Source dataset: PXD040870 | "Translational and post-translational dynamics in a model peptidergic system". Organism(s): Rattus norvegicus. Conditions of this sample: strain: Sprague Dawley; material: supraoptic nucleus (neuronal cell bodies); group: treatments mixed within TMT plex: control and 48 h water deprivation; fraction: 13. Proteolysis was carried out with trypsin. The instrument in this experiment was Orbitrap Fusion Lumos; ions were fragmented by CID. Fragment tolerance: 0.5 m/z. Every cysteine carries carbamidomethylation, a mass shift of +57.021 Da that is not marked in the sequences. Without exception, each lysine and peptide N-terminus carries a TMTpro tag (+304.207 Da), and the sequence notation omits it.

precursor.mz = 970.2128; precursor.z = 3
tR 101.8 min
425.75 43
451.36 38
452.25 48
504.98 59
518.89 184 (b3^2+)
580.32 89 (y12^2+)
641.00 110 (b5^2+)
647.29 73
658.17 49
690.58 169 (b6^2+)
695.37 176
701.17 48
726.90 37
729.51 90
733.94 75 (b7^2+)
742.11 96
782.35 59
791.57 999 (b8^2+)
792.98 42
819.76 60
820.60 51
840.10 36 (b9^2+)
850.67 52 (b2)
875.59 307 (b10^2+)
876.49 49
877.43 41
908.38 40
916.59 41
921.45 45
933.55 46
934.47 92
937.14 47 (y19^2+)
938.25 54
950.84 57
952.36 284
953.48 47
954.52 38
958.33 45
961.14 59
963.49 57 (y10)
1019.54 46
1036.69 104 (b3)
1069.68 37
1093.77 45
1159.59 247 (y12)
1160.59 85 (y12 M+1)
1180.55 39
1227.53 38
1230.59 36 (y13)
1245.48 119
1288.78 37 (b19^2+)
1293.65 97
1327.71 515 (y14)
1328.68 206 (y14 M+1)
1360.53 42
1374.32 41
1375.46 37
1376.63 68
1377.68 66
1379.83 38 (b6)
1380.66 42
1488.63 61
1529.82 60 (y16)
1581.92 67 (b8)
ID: KLWPFVSDPAPVSSSQAAVSAR [99%]
Mods: only the fixed ones | Calculated mass: 2907.6104 Da | Precursor error: +2.1 ppm | Backbone bonds with an ion: 10 of 21 | Observed mass: 2907.617 Da | Order not shown by the fragments: K1-L2, P4-F5, P11-V12, S13-V19, S20-R22